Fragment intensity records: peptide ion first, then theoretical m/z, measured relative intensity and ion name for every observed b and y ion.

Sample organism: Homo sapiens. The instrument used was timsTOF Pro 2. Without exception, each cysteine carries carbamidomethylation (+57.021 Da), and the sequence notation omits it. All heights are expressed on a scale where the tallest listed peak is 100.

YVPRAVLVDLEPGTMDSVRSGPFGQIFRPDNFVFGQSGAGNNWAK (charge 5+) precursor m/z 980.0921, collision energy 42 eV
    218.15: 37 [y2]
    263.14: 30 [b2]
    400.24: 39 [b7 2+]
    404.23: 35 [y3]
    409.20: 43 [y8 2+]
    449.78: 38 [b8 2+]
    452.72: 49 [y9 2+]
    507.29: 43 [b9 2+]
    518.27: 15 [y4]
    545.26: 44 [y11 2+]
    563.83: 41 [b10 2+]
    618.79: 47 [y12 2+]
    628.36: 24 [b11 2+]
    632.32: 26 [y5]
    668.33: 51 [y13 2+]
    676.88: 37 [b12 2+]
    686.40: 41 [b6]
    689.34: 5 [y6]
    760.37: 35 [y7]
    799.48: 28 [b7]
    817.40: 100 [y8]
    898.55: 45 [b8]
    904.43: 57 [y9]
    982.97: 47 [y18 2+]
    1013.58: 26 [b9]
    1032.49: 38 [y10]
    1089.51: 9 [y11]
    1113.05: 25 [y20 2+]
    1122.08: 29 [b21 2+]
    1126.66: 30 [b10]
    1205.59: 16 [y22 2+]
    1236.58: 27 [y12]
    1255.70: 18 [b11]
    1272.65: 25 [b24 2+]
    1409.78: 19 [b13]
    1477.73: 14 [y27 2+]

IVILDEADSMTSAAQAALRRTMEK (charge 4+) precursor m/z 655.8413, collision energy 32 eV
    213.16: 41 [b2]
    326.24: 50 [b3]
    554.35: 36 [b5]
    673.37: 100 [y12 2+]
    683.40: 32 [b6]
    716.89: 54 [y13 2+]
    767.41: 51 [y14 2+]
    820.45: 36 [y6]
    832.93: 59 [y15 2+]
    869.46: 11 [b8]
    876.45: 43 [y16 2+]
    933.96: 51 [y17 2+]
    956.49: 22 [b9]
    969.48: 15 [y18 2+]
    1034.00: 42 [y19 2+]
    1091.52: 53 [y20 2+]
    1148.06: 33 [y21 2+]
    1204.60: 22 [y22 2+]

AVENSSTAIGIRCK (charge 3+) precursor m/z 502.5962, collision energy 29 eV
    307.14: 23 [y2]
    373.72: 19 [y6 2+]
    409.24: 22 [y7 2+]
    459.76: 24 [y8 2+]
    463.24: 15 [y3]
    503.28: 24 [y9 2+]
    546.80: 18 [y10 2+]
    576.33: 21 [y4]
    603.82: 61 [y11 2+]
    633.35: 100 [y5]
    668.34: 91 [y12 2+]
    717.87: 18 [y13 2+]
    746.43: 30 [y6]
    817.47: 41 [y7]
    918.52: 42 [y8]
    1005.55: 26 [y9]
    1092.58: 16 [y10]

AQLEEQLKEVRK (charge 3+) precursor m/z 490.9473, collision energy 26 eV
    531.32: 63 [y4]
    579.83: 79 [y9 2+]
    636.37: 84 [y10 2+]
    659.42: 45 [y5]
    700.40: 100 [y11 2+]
    772.50: 46 [y6]
    1029.61: 62 [y8]

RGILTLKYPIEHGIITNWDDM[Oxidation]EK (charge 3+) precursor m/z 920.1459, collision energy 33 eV
    423.19: 80 [y3]
    653.24: 50 [y5]
    737.84: 100 [y12 2+]
    853.01: 81 [b15 2+]
    907.42: 90 [y15 2+]
    945.59: 43 [b8]
    953.37: 52 [y7]
    1111.11: 59 [b19 2+]
    1168.62: 60 [b20 2+]
    1242.14: 37 [b21 2+]
    1306.66: 66 [b22 2+]

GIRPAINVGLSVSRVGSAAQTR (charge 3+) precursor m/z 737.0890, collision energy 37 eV
    516.78: 100 [y10 2+]
    633.33: 66 [y6]
    690.35: 29 [y7]
    722.43: 52 [b7]
    821.50: 47 [b8]
    857.98: 59 [y17 2+]
    942.03: 86 [y19 2+]
    1032.55: 40 [y10]

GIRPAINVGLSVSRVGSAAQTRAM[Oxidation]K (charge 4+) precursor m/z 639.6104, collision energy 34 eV
    327.21: 2 [b3]
    361.72: 19 [b7 2+]
    365.19: 14 [y3]
    411.22: 21 [y7 2+]
    411.25: 36 [b8 2+]
    439.76: 27 [b9 2+]
    446.74: 23 [y8 2+]
    490.25: 2 [y9 2+]
    495.30: 47 [b5]
    496.31: 20 [b10 2+]
    539.82: 27 [b11 2+]
    568.30: 28 [y11 2+]
    608.39: 31 [b6]
    622.33: 23 [y5]
    646.35: 14 [y12 2+]
    689.86: 38 [y13 2+]
    722.43: 100 [b7]
    739.40: 18 [y14 2+]
    750.39: 22 [y6]
    760.46: 11 [b15 2+]
    782.91: 47 [y15 2+]
    821.50: 18 [b8]
    832.48: 34 [b17 2+]
    839.46: 58 [y16 2+]
    867.97: 38 [y17 2+]
    868.00: 15 [b18 2+]
    878.52: 32 [b9]
    892.47: 14 [y8]
    903.52: 14 [b19 2+]
    917.50: 17 [y18 2+]
    967.55: 14 [b20 2+]
    974.52: 21 [y19 2+]
    991.60: 11 [b10]
    1031.07: 11 [y20 2+]
    1066.58: 5 [y21 2+]
    1078.64: 6 [b11]

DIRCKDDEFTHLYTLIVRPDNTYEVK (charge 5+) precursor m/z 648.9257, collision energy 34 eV
    246.18: 34 [y2]
    337.18: 26 [b5 2+]
    375.22: 15 [y3]
    385.22: 18 [b3]
    394.69: 49 [b6 2+]
    452.20: 21 [b7 2+]
    483.23: 15 [y8 2+]
    516.72: 15 [b8 2+]
    538.29: 12 [y4]
    545.25: 19 [b4]
    561.28: 22 [y9 2+]
    590.26: 21 [b9 2+]
    610.82: 66 [y10 2+]
    639.33: 14 [y5]
    640.78: 28 [b10 2+]
    667.36: 52 [y11 2+]
    673.35: 10 [b5]
    709.31: 100 [b11 2+]
    723.90: 65 [y12 2+]
    753.38: 17 [y6]
    765.85: 53 [b12 2+]
    774.43: 60 [y13 2+]
    788.37: 16 [b6]
    847.39: 17 [b13 2+]
    855.96: 64 [y14 2+]
    868.40: 10 [y7]
    897.91: 25 [b14 2+]
    903.40: 13 [b7]
    912.50: 28 [y15 2+]
    954.45: 14 [b15 2+]
    965.46: 13 [y8]
    981.03: 18 [y16 2+]
    1010.99: 13 [b16 2+]
    1031.55: 18 [y17 2+]
    1032.44: 14 [b8]
    1060.53: 13 [b17 2+]
    1121.56: 11 [y9]
    1220.63: 12 [y10]
    1280.56: 9 [b10]
    1352.16: 22 [b22 2+]
    1547.75: 16 [b25 2+]

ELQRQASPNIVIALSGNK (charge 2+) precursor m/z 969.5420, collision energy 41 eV
    518.29: 93 [y5]
    527.29: 75 [b4]
    589.33: 79 [y6]
    702.41: 52 [y7]
    801.48: 100 [y8]
    813.42: 59 [b7]
    1024.52: 43 [b9]
    1125.66: 32 [y11]
    1137.60: 49 [b10]
    1236.67: 51 [b11]

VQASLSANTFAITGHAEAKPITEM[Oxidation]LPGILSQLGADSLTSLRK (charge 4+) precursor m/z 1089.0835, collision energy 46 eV
    299.17: 73 [b3]
    386.20: 57 [b4]
    499.29: 79 [b5]
    503.33: 45 [y4]
    657.36: 33 [b7]
    872.45: 100 [b9]
    878.50: 46 [y17 2+]
    919.52: 32 [y8]
    1047.58: 32 [y10]
    1090.55: 57 [b11]
    1361.71: 32 [b14]
    1376.70: 93 [b27 2+]

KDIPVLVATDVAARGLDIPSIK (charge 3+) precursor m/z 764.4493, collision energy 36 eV
    244.13: 85 [b2]
    357.21: 61 [b3]
    444.28: 55 [y4]
    469.29: 77 [b9 2+]
    553.33: 53 [b5]
    557.37: 100 [y5]
    570.84: 70 [y11 2+]
    620.37: 95 [y12 2+]
    666.42: 58 [b6]
    672.39: 25 [y6]
    725.42: 78 [b14 2+]
    728.41: 44 [y14 2+]
    763.93: 69 [y15 2+]
    813.46: 13 [y16 2+]
    836.52: 84 [b8]
    842.50: 26 [y8]
    867.99: 54 [b17 2+]
    870.01: 67 [y17 2+]
    924.53: 83 [b18 2+]
    968.07: 82 [y19 2+]
    973.06: 5 [b19 2+]
    1016.58: 79 [b20 2+]
    1024.61: 71 [y20 2+]
    1052.60: 28 [b10]
    1073.12: 36 [b21 2+]
    1082.12: 38 [y21 2+]
    1151.67: 36 [b11]
    1526.85: 60 [y15]